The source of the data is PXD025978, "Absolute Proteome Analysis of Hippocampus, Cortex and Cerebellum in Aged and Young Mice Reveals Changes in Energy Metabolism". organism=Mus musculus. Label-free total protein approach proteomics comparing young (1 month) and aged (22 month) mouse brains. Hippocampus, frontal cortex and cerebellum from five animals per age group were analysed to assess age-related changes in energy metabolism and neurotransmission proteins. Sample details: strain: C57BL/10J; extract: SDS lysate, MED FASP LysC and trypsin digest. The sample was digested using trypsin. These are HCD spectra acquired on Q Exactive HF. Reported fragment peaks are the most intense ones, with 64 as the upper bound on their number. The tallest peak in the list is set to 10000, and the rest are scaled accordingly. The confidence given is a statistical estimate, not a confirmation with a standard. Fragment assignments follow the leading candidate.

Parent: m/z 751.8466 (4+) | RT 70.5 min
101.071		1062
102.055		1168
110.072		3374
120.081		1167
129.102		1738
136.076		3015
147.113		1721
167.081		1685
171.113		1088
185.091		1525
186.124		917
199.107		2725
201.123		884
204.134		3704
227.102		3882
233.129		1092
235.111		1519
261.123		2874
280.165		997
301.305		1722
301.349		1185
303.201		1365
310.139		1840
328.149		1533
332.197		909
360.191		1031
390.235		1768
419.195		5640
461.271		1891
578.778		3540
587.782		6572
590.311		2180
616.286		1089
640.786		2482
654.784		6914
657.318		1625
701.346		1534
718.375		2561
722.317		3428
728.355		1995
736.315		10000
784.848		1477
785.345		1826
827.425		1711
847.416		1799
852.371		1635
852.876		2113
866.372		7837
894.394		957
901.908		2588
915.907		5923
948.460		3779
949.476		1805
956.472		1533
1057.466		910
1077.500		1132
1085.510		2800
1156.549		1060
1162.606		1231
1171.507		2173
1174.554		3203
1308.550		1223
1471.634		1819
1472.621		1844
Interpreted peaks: 101.071: imm(Q); 102.055: imm(E); 110.072: imm(H); 120.081: imm(F); 129.102: y1-H2O; 136.076: imm(Y); 147.113: y1; 186.124: y2-H2O; 199.107: int PE-CO; 204.134: y2; 227.102: int PE; 233.129: int YP-CO; 261.123: int YP; 303.201: y3; 310.139: int PET-H2O; 328.149: int PET; 360.191: int PYV; 390.235: y4; 461.271: y5; 578.778: y11-H2O++; 587.782: y11++; 590.311: y6; 616.286: b5; 654.784: b10++; 701.346: y7-NH3; 718.375: y7; 736.315: b11++; 784.848: b12++; 785.345: b12++ M+1; 847.416: y8; 866.372: b13++; 894.394: b7; 915.907: b14++; 948.460: y9; 1057.466: b8; 1077.500: y10; 1156.549: y11-H2O; 1171.507: b9; 1174.554: y11; 1308.550: b10; 1471.634: b11
Top candidate: MVRNDMFYNHYPYVPETEQEASVGK, 99%
Share of listed intensity explained: 71%; Cleavages seen: 19 of 24; From protein: WD repeat and FYVE domain-containing protein 3 (Wdfy3, Q6VNB8); Organism: Mus musculus; Neutral mass: 3003.357 Da; Order taken from the database: M1-D5, M6-F7